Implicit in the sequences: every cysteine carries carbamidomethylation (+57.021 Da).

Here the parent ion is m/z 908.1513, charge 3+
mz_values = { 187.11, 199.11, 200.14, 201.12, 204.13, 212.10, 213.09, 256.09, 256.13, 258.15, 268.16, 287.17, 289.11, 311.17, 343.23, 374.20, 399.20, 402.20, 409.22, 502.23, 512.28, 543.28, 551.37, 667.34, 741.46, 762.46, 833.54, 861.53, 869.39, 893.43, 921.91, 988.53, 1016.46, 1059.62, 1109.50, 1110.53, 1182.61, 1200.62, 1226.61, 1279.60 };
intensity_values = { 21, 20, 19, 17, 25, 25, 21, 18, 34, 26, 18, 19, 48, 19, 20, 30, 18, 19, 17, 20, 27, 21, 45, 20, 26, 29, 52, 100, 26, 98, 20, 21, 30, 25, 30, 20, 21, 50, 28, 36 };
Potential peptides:
1) RLPALPNVPTLAEAGLTDPEFQSTGK - good
Formula: C121H196N32O39
Error: -0.6 ppm
Share of listed intensity explained: 54%
Bond coverage: 9 of 25
Observed mass: 2721.432 Da
Order taken from the database: R1-L5, P6-N7, P9-T10, L11-A14, G15-L16, T17-D18, P19-E20, F21-T24, G25-K26
What each peak is:
| m/z | ion |
|---|---|
| 187.11 | y2-NH3 |
| 199.11 | internal PT |
| 204.13 | y2 |
| 212.10 | internal PN |
| 213.09 | internal DP |
| 287.17 | y3-H2O |
| 311.17 | internal PNV |
| 374.20 | y4-H2O |
| 502.23 | internal PEFQ |
| 551.37 | b5 |
| 667.34 | y6 |
| 762.46 | b7 |
| 861.53 | b8 |
| 893.43 | y8 |
| 1059.62 | b10 |
| 1109.50 | y10 |
| 1200.62 | b23-H2O^2 |
| 1279.60 | y12 |

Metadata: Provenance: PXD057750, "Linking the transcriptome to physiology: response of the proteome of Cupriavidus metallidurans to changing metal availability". The sample derives from Cupriavidus metallidurans CH34. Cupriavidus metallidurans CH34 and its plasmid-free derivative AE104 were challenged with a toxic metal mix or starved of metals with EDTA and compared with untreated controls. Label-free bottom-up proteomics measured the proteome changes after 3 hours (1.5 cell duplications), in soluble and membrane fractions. Digestion enzyme: trypsin. Tandem mass spectra were obtained on Orbitrap Exploris 480 by means of HCD fragmentation.